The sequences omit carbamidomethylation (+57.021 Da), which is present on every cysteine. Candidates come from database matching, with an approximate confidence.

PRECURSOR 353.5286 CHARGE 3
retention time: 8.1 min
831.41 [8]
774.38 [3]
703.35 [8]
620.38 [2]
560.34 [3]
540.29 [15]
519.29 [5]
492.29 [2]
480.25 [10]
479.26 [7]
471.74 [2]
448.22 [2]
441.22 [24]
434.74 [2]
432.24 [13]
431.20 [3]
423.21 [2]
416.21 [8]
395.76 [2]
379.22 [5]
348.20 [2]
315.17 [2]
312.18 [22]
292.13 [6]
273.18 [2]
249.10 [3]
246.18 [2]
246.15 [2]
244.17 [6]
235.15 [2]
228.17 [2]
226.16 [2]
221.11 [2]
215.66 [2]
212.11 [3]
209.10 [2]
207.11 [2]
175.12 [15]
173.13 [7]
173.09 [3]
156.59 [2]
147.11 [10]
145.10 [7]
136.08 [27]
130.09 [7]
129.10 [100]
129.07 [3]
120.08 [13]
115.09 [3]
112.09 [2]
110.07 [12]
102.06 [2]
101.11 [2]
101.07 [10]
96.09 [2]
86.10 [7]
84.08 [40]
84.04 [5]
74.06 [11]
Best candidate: VKGAYVEHR
P(correct): 99%
Modifications: none
Formula: C47H75N15O13
Monoisotopic mass: 1057.5669 Da
Bond coverage: 8 of 8
Neutral mass: 1057.564 Da
Explained peaks:
  84.04 immonium E-H2O
  84.08 immonium K-NH3
  101.11 immonium K
  102.06 immonium E
  110.07 immonium H
  112.09 immonium R-NH3
  136.08 immonium Y
  156.59 y2(2+)
  175.12 y1
  212.11 y3-H2O(2+)
  228.17 b2
  292.13 internal GAY
  312.18 y2
  416.21 y7(2+)
  423.21 y3-H2O
  441.22 y3
  471.74 y8-NH3(2+)
  480.25 y8(2+)
  519.29 b5
  540.29 y4
  703.35 y5
  774.38 y6
  831.41 y7

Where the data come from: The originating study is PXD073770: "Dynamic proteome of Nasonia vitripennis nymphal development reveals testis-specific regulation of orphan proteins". Sample species: Nasonia vitripennis. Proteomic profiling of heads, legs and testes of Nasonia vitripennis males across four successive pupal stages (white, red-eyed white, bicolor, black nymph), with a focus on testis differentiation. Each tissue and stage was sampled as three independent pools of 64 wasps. For digestion, trypsin was used. Measurements were performed with Q Exactive HF as the instrument.